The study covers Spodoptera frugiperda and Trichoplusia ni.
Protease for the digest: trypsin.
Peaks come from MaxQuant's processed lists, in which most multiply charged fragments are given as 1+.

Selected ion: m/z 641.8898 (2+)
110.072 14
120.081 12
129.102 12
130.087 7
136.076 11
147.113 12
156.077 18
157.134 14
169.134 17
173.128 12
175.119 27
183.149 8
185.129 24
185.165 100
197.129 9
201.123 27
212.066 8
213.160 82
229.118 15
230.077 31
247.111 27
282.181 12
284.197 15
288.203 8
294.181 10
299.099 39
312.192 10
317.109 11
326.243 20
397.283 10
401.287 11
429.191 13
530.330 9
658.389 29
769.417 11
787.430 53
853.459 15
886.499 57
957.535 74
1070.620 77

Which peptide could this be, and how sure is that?
LVLAVEQEILR
Estimated confidence: very strong

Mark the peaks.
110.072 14 ?
120.081 12 ?
129.102 12 ?
130.087 7 ?
136.076 11 ?
147.113 12 ?
156.077 18 ?
157.134 14 internal LA-CO
169.134 17 ?
173.128 12 ?
175.119 27 y1
183.149 8 ?
185.129 24 internal LA
185.165 100 a2
197.129 9 ?
201.123 27 internal VE-CO
212.066 8 ?
213.160 82 b2
229.118 15 internal VE
230.077 31 ?
247.111 27 ?
282.181 12 ?
284.197 15 internal VLA
288.203 8 y2
294.181 10 ?
299.099 39 ?
312.192 10 ?
317.109 11 ?
326.243 20 b3
397.283 10 b4
401.287 11 y3
429.191 13 ?
530.330 9 y4
658.389 29 y5
769.417 11 y6-H2O
787.430 53 y6
853.459 15 ?
886.499 57 y7
957.535 74 y8
1070.620 77 y9

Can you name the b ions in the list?
b2, b3 and b4.

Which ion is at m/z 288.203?
The signal at m/z 288.203 is annotated y2: the last 2 residues (LR), charge 1+.

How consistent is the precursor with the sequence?
-0.5 ppm, based on a calculated m/z of 641.8901.